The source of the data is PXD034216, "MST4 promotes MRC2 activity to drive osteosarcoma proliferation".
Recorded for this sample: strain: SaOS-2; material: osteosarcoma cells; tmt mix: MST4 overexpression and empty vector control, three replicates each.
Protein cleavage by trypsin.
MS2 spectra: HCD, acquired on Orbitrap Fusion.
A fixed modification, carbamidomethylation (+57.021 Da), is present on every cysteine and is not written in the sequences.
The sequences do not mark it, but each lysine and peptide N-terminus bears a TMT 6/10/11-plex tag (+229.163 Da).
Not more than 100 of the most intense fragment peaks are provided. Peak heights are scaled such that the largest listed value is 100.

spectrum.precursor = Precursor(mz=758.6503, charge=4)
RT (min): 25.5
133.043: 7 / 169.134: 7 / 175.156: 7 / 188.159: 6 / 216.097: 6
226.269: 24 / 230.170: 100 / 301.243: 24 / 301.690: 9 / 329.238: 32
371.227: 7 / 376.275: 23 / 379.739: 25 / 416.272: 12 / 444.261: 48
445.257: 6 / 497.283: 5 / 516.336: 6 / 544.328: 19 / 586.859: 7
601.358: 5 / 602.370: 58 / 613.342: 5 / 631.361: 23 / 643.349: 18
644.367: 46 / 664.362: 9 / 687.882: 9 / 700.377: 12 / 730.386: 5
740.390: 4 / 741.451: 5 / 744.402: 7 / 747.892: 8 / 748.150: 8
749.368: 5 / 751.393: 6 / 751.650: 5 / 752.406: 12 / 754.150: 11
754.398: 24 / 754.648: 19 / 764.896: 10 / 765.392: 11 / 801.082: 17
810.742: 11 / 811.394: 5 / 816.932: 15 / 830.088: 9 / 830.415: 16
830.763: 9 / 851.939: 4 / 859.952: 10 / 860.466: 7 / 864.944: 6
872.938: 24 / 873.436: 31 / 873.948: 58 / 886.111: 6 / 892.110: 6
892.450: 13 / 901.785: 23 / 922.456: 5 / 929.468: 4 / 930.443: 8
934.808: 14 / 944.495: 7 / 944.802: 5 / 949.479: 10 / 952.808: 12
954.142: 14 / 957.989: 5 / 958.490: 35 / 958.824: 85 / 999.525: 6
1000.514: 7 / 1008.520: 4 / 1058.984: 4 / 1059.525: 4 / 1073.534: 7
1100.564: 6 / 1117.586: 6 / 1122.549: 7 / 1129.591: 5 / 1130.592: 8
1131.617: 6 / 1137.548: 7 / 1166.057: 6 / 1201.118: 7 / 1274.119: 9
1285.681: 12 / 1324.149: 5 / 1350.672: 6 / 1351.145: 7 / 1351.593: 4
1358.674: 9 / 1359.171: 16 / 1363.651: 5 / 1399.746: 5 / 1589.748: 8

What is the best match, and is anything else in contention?
VSQSPSKDSEENPATEERPEK (high, 99%)

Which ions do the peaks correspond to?
376.275 = y1; 602.370 = y3; 301.690 = y3^2; 379.739 = y4^2; 444.261 = y5^2; 1117.586 = y7; 1285.681 = y9; 643.349 = y9^2; 1399.746 = y10; 700.377 = y10^2; 764.896 = y11^2; 872.938 = y13^2; 930.443 = y14^2; 1201.118 = y17^2; 801.082 = y17^3; 830.088 = y18^3; 901.785 = y20^3; 329.238 = b1; 416.272 = b2; 544.328 = b3; 631.361 = b4; 586.859 = b7^2; 644.367 = b8^2; 687.882 = b9^2; 752.406 = b10^2; 816.932 = b11^2; 873.948 = b12^2; 957.989 = b14^2; 1008.520 = b15^2; 1137.548 = b17^2; 810.742 = b18^3; 886.111 = b20^3; 741.451 = y4-NH3; 371.227 = y4-NH3^2; 999.525 = y6-NH3; 1100.564 = y7-NH3; 613.342 = b4-H2O; 864.944 = b12-H2O^2; 949.479 = b14-NH3^2; 301.243 = a1; 516.336 = a3; 754.150 = parent-H2O^4; 754.398 = parent-NH3^4; 216.097 = int. SQ; 230.170 = whole tag; 754.648 = parent-NH3^4 isotope; 765.392 = y11^2 isotope; 830.415 = y18^3 isotope; 873.436 = y13^2 isotope

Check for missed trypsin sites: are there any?
Missed after K7; count 1.